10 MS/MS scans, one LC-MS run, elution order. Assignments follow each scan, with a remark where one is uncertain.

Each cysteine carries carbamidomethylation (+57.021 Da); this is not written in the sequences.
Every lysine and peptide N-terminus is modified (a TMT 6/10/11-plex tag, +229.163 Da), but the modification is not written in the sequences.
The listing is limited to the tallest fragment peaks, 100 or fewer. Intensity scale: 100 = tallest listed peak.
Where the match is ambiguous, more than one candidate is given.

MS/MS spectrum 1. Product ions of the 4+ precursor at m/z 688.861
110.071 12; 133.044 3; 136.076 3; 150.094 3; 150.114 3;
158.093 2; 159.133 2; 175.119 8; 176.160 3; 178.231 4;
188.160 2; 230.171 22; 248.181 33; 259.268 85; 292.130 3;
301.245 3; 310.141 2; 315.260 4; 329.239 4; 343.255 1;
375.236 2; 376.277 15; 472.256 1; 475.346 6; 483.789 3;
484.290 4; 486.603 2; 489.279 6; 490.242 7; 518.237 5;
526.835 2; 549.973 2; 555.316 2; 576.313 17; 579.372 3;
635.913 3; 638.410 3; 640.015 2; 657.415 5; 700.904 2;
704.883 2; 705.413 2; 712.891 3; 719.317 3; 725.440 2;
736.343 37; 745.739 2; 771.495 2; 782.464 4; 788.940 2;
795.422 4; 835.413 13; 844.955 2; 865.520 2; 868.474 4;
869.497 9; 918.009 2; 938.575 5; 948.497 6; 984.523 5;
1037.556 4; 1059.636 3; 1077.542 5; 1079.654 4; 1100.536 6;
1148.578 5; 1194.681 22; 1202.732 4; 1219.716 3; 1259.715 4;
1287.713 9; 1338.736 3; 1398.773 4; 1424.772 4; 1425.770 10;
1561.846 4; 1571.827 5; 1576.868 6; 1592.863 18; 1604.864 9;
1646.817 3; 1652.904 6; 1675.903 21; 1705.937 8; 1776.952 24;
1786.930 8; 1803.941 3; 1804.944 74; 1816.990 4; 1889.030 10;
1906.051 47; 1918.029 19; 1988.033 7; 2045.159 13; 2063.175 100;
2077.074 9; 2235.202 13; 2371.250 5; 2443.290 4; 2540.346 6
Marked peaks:
* 110.071 = immonium H
* 133.044 = immonium C(cam)
* 158.093 = y1-17
* 175.119 = y1
* 230.171 = whole tag
* 375.236 = y3
* 472.256 = y4-17
* 486.603 = b9(3+)
* 489.279 = y4
* 576.313 = y5
* 640.015 = b13(3+)
* 705.413 = KFAE internal
* 719.317 = y6-17
* 736.343 = y6
* 835.413 = y7
* 948.497 = y8
* 1077.542 = y9
* 1100.536 = b8
* 1148.578 = y10
* 1576.868 = a10
* 1604.864 = b10
* 1652.904 = y12
* 1675.903 = b11
* 1776.952 = a12
* 1786.930 = b12-18
* 1804.944 = b12
* 1918.029 = b13
* 1988.033 = y15-18
Candidate: Q(-nh3)TPAHHTDKFAELVCSNSLR
Estimated probability: 0.70
Next best: something unlisted, 0.30

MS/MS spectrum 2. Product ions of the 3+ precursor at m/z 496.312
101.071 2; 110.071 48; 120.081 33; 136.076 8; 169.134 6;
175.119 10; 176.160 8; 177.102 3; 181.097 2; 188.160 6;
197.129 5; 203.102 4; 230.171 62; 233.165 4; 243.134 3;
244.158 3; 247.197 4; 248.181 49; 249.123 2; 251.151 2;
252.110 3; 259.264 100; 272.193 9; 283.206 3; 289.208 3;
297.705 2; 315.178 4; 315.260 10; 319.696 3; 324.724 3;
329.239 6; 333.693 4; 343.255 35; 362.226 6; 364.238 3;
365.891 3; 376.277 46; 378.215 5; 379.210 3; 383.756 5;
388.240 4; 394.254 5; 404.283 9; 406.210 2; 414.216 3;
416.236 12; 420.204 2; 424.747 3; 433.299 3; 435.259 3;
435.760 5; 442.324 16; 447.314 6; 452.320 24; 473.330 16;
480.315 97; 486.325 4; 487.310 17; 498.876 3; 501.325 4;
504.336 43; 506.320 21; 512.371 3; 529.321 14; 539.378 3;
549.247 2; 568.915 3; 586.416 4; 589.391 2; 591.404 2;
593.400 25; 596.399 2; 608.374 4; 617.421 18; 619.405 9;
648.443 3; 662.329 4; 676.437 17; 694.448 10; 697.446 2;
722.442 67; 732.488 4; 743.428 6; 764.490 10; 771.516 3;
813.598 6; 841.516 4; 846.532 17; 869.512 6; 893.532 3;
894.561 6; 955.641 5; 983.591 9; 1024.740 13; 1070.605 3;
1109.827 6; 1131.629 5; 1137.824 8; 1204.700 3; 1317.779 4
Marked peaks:
* 101.071 = immonium Q
* 110.071 = immonium H
* 120.081 = immonium F
* 230.171 = whole tag
* 243.134 = LE internal
* 244.158 = y2-17(2+)
* 251.151 = HL internal
* 315.260 = a1
* 343.255 = b1
* 376.277 = y1
* 435.259 = b5(2+)
* 435.760 = b5(2+) 13C
* 452.320 = a2
* 480.315 = b2
* 486.325 = y2-18
* 487.310 = y2-17
* 504.336 = y2
* 593.400 = b3
* 617.421 = y3
* 694.448 = a4
* 722.442 = b4
* 764.490 = y4
* 841.516 = a5
* 869.512 = b5
* 893.532 = y5
Candidate: LHLEFLQK selected as M+1
Estimated probability: 0.99
Monoisotopic mass: 1484.9121 Da; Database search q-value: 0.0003

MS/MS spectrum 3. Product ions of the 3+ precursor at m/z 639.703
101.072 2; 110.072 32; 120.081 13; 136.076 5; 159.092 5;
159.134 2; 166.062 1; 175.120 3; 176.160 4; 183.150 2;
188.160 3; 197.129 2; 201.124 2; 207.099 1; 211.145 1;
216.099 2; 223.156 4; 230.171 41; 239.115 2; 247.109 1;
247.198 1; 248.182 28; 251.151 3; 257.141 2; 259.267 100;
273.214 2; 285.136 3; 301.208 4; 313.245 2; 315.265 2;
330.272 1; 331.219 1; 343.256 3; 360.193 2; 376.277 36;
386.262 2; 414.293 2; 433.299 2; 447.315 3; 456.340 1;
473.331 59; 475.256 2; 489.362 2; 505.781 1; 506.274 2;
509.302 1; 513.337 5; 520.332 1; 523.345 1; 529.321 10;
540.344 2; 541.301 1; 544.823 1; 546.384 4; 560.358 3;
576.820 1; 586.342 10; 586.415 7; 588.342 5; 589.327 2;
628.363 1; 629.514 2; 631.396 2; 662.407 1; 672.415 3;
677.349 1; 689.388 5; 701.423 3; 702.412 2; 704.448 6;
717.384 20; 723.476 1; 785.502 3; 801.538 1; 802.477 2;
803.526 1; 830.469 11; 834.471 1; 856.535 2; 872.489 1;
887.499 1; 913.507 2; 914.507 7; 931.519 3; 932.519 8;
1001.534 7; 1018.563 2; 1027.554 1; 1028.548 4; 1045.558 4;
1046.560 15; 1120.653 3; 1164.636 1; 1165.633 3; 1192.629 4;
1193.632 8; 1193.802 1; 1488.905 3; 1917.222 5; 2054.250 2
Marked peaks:
* 110.072 = immonium H
* 120.081 = immonium F
* 230.171 = whole tag
* 273.214 = a1
* 301.208 = b1
* 376.277 = y1
* 414.293 = b2
* 473.331 = y2
* 529.321 = b3
* 586.342 = b4
* 586.415 = y3
* 689.388 = a5
* 717.384 = b5
* 723.476 = y4
* 802.477 = a6
* 830.469 = b6
* 913.507 = b7-18
* 914.507 = b7-18 13C
* 931.519 = b7
* 932.519 = b7 13C
* 1027.554 = b8-18
* 1045.558 = b8
* 1046.560 = b8 13C
* 1164.636 = a9
* 1165.633 = a9 13C
* 1192.629 = b9
* 1193.632 = b9 13C
Candidate: AIDGMITNFHLPK selected as M+2
Estimated probability: 0.99
Monoisotopic mass: 1914.0803 Da; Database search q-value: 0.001

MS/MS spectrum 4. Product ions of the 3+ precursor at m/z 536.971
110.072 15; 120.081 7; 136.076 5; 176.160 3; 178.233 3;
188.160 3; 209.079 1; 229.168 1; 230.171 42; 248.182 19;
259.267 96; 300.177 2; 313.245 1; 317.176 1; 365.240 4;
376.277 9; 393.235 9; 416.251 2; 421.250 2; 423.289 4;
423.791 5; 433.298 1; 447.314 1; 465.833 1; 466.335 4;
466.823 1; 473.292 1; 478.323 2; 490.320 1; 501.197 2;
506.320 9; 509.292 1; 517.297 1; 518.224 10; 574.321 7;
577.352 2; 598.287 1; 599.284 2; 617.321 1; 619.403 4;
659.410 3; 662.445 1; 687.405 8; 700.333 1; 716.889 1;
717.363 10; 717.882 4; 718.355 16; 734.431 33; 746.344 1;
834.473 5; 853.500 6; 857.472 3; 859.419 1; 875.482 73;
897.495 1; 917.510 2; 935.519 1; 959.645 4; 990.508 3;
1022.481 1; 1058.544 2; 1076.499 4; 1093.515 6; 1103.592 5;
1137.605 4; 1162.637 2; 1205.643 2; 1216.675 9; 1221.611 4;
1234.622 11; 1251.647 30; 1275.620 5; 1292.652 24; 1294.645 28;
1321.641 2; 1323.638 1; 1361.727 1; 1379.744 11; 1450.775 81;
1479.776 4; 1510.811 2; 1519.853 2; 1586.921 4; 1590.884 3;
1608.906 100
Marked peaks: -
Candidate: none found

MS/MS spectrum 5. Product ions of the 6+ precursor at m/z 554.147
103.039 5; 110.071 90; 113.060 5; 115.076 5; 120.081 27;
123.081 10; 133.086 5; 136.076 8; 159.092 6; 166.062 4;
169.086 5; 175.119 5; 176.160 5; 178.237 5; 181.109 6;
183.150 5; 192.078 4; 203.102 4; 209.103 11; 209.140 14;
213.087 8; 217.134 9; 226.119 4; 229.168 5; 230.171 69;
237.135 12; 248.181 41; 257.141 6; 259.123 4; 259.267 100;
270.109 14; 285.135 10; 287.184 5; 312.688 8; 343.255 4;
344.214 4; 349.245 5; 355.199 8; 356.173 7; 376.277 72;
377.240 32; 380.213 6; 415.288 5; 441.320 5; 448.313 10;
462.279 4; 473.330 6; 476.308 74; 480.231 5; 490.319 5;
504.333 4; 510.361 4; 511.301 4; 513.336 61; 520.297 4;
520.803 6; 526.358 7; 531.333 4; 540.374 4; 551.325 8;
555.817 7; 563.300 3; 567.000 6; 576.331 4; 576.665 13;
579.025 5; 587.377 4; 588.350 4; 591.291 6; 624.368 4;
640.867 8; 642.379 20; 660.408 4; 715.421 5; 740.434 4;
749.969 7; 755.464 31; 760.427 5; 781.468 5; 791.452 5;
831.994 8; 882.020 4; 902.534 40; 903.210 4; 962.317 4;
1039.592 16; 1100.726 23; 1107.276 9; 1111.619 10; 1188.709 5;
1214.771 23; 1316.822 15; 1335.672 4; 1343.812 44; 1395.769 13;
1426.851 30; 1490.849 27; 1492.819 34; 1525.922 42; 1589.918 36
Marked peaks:
* 110.071 = immonium H
* 120.081 = immonium F
* 181.109 = AH-28 internal
* 209.103 = AH internal
* 209.140 = VH-28 internal
* 213.087 = PD internal
* 230.171 = whole tag
* 237.135 = VH internal
* 257.141 = HF-28 internal
* 270.109 = PDG internal
* 285.135 = HF internal
* 312.688 = y3-18(2+)
* 349.245 = a1
* 356.173 = AHF internal
* 376.277 = y1
* 377.240 = b1
* 415.288 = GK internal
* 448.313 = a2
* 476.308 = b2
* 513.336 = y2
* 520.297 = y6(2+)
* 520.803 = y6(2+) 13C
* 555.817 = y7(2+)
* 576.331 = b11(3+)
* 576.665 = b11(3+) 13C
* 591.291 = PDGIAH internal
* 624.368 = y3-18
* 640.867 = y9(2+)
* 642.379 = y3
* 755.464 = y4
* 760.427 = b17(3+)
* 902.534 = y5
* 1039.592 = y6
* 1100.726 = b6
* 1214.771 = b7
* 1343.812 = b8
* 1395.769 = y10
* 1426.851 = b9-64
* 1490.849 = b9
* 1492.819 = y11
* 1525.922 = b10-64
* 1589.918 = b10
Candidate: FVPLGKNEM(ox)VHVPDGIAHFLEHK selected as M+2
Estimated probability: 0.99
Monoisotopic mass: 3316.8363 Da; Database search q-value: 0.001

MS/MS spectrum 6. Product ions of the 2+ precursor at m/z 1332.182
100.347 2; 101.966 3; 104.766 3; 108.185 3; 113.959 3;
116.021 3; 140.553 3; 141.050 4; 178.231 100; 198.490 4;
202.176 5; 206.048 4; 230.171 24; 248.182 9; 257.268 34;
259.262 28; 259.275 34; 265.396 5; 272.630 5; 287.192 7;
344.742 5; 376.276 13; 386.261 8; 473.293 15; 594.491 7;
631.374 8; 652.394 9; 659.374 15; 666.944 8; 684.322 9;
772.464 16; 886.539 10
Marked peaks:
* 230.171 = whole tag
* 287.192 = b1
* 376.276 = y1
* 386.261 = b2
* 473.293 = b3
* 631.374 = a4
* 652.394 = y3
* 659.374 = b4
* 772.464 = b5
Candidate: GVSWLLSM(ox)QNNDGGFSAFEK selected as M+2
Estimated probability: 0.85
Next best: something unlisted, 0.15
Monoisotopic mass: 2660.3310 Da; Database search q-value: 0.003

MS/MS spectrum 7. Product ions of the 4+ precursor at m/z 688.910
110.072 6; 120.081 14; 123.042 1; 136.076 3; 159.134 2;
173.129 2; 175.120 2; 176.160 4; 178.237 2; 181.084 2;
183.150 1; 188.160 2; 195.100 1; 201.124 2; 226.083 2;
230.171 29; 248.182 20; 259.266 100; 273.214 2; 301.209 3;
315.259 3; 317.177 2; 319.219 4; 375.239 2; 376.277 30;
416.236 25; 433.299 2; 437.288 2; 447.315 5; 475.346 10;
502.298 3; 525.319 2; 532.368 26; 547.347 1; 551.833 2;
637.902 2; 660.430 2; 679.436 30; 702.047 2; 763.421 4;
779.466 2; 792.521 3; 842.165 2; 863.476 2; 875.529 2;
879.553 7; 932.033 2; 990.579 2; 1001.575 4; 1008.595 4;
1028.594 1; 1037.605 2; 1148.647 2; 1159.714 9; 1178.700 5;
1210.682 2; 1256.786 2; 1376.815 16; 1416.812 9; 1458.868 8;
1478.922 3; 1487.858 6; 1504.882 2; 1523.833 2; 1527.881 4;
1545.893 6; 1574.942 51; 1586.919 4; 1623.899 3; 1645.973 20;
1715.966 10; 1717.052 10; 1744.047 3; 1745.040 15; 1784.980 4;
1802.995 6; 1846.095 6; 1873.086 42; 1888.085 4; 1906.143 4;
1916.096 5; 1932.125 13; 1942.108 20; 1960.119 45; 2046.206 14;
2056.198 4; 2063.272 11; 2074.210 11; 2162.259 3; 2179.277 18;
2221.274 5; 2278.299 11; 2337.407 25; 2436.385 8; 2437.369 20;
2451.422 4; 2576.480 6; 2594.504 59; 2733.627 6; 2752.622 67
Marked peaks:
* 120.081 = immonium F
* 230.171 = whole tag
* 273.214 = a1
* 301.209 = b1
* 376.277 = y1
* 416.236 = b2
* 475.346 = y2
* 502.298 = b5(2+)
* 532.368 = y3
* 551.833 = b6(2+)
* 679.436 = y4
* 779.466 = b8-17(2+)
* 792.521 = y5
* 875.529 = y12(2+)
* 879.553 = y6
* 990.579 = y14(2+)
* 1008.595 = y7
* 1028.594 = b13-18(2+)
* 1037.605 = b13(2+)
* 1178.700 = y9
* 1376.815 = precursor(2+)
* 1574.942 = b8
* 1645.973 = b9
* 1717.052 = a10
* 1745.040 = b10
* 2046.206 = a13
* 2056.198 = b13-18
* 2074.210 = b13
* 2221.274 = b14
* 2278.299 = b15
* 2337.407 = y15
* 2752.622 = precursor
Candidate: AN(deam)KTEVKDAVESIFGVK
Estimated probability: 0.99
Monoisotopic mass: 2751.6194 Da; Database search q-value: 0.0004

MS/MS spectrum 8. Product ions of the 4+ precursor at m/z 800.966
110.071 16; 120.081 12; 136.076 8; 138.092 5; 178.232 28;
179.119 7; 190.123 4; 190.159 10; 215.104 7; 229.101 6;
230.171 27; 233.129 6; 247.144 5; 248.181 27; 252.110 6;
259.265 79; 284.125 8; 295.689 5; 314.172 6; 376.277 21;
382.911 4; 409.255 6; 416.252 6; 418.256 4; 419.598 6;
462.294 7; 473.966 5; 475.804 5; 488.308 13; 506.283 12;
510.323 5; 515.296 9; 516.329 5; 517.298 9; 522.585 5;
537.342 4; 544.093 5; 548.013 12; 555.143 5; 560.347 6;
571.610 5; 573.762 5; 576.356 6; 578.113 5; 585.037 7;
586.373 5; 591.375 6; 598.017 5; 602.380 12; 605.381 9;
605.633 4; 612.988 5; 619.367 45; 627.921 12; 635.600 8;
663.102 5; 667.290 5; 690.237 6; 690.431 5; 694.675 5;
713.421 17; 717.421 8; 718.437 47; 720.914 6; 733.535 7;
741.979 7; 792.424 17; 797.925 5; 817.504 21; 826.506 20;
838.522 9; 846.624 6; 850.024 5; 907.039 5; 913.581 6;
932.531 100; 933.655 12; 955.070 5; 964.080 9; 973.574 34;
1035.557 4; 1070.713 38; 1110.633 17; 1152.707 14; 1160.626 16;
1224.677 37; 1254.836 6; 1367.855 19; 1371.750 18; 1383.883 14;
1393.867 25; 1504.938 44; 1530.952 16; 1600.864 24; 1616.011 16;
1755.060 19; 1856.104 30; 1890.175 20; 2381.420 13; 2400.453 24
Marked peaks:
* 110.071 = immonium H
* 120.081 = immonium F
* 230.171 = whole tag
* 314.172 = VVD internal
* 376.277 = y1
* 506.283 = b2
* 591.375 = a3
* 619.367 = b3
* 627.921 = y7(2+)
* 718.437 = b4
* 733.535 = y2
* 741.979 = y9(2+)
* 817.504 = b5
* 846.624 = y3
* 932.531 = b6
* 933.655 = y4
* 955.070 = y15-18(2+)
* 964.080 = y15(2+)
* 1070.713 = y5
* 1160.626 = b8
* 1254.836 = y7
* 1383.883 = y8
* 1755.060 = y13
* 1856.104 = y14
Candidate: EFIVVDPMLATGGSAVEAIHSLKK selected as M+1
Estimated probability: 0.99
Monoisotopic mass: 3198.8295 Da; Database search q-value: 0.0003

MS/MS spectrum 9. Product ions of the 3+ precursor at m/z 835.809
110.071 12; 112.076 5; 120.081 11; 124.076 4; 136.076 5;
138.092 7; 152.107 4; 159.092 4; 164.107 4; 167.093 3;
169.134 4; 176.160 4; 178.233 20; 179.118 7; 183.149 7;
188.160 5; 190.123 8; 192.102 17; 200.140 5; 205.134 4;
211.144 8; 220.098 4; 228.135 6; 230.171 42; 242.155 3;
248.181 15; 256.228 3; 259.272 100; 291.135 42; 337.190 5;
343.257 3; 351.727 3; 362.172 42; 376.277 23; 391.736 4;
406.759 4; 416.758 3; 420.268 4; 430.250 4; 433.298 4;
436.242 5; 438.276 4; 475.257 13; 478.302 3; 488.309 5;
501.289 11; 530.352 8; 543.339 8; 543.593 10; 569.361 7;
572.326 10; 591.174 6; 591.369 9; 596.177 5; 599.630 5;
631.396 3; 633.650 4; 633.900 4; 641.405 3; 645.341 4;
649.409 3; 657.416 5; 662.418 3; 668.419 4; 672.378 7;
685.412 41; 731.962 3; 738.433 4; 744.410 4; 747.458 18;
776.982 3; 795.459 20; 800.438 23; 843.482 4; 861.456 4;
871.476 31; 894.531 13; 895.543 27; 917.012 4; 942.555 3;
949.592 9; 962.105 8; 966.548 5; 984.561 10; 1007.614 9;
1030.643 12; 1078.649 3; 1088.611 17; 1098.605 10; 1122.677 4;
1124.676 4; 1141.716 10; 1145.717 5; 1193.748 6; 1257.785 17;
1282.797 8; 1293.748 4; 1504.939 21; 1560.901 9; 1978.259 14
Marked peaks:
* 120.081 = immonium F
* 230.171 = whole tag
* 376.277 = y1
* 430.250 = b2
* 543.339 = b3
* 672.378 = b4
* 747.458 = y5
* 800.438 = b5
* 843.482 = a6
* 871.476 = b6
* 894.531 = y6
* 966.548 = b7-18
* 984.561 = b7
* 1007.614 = y7
* 1078.649 = y8
* 1098.605 = b8
* 1293.748 = y10
Candidate: EALEQAINISQALFSGNIK selected as M+1
Estimated probability: 0.99
Monoisotopic mass: 2503.4052 Da; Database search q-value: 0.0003

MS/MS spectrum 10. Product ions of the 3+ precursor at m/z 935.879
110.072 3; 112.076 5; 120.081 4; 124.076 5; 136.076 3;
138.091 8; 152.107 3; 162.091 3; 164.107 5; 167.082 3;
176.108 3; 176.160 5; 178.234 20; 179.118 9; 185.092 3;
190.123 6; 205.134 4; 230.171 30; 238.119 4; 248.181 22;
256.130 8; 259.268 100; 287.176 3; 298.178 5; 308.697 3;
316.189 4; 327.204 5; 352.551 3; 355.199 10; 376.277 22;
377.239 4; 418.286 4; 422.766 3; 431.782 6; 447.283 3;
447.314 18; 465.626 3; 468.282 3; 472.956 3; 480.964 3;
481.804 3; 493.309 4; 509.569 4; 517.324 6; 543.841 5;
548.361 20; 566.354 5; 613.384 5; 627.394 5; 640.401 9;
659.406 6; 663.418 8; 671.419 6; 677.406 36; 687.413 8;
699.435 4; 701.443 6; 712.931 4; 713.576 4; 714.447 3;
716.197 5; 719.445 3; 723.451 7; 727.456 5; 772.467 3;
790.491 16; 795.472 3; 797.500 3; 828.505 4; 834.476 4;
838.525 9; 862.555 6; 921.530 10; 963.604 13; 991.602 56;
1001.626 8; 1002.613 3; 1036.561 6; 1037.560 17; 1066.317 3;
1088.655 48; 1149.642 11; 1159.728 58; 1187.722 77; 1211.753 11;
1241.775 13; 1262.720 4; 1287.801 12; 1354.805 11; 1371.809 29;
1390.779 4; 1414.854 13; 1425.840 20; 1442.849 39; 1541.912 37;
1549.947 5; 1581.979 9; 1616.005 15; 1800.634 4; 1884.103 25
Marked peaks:
* 120.081 = immonium F
* 167.082 = PS-18 internal
* 185.092 = PS internal
* 230.171 = whole tag
* 238.119 = PSA-18 internal
* 256.130 = PSA internal
* 355.199 = VPSA internal
* 376.277 = y1
* 377.239 = b1
* 431.782 = b3(2+)
* 447.314 = y2
* 468.282 = PSAVI internal
* 548.361 = y3
* 677.406 = y4
* 790.491 = y5
* 862.555 = b3
* 921.530 = y6
* 963.604 = a4
* 991.602 = b4
* 1036.561 = y7
* 1037.560 = y7 13C
* 1088.655 = b5
* 1149.642 = y8
* 1159.728 = a6
* 1187.722 = b6
* 1262.720 = y9
* 1371.809 = b8
* 1414.854 = a9
* 1442.849 = b9
* 1541.912 = b10
Candidate: FKQEPVPSAVILDMLETAK selected as M+2
Estimated probability: 0.99
Monoisotopic mass: 2802.6174 Da; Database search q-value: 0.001

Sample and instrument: The sample under study is from Bacillus subtilis PY79. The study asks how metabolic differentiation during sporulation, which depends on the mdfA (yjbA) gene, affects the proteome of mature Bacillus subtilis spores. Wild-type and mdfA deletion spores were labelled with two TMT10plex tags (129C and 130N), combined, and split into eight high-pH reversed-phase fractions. Recorded for this sample: strain: PY79; material: mature spores; extract: high pH reversed-phase peptide fraction; fraction: 7. Protein cleavage by trypsin. Source instrument: Orbitrap Fusion.